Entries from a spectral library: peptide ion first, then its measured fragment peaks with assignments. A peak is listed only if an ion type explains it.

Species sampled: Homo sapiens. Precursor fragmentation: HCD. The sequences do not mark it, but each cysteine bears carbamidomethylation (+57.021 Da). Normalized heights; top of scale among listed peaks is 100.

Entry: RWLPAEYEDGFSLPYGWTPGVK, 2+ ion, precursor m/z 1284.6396
129.1024 4 y1-H2O
147.1129 4 y1
155.0816 10 int PG
159.0919 4 imm(W)
246.1816 5 y2
254.1504 10 int PGV
303.2032 6 y3
318.1452 6 int PYG
382.2454 4 y4-H2O
400.2557 100 y4
428.2774 4 a3
456.2723 11 b3
483.2932 4 y5-H2O
501.3036 21 y5
504.2251 3 int PYGW
605.2731 6 int PYGWT
744.4044 11 y7
753.4045 9 b6
1004.5209 32 y9
1045.5094 7 b8
1160.5380 39 b9
1275.6288 8 prec-H2O^2
1276.1283 19 prec-NH3^2
1364.6267 6 b11
1408.7279 14 y13
1451.6617 8 b12
1536.7512 14 a13
1547.7267 4 b13-NH3
1564.7446 31 b13
1824.8706 4 b15
1881.8834 4 b16
2169.0178 4 b18
ID confidence: 99%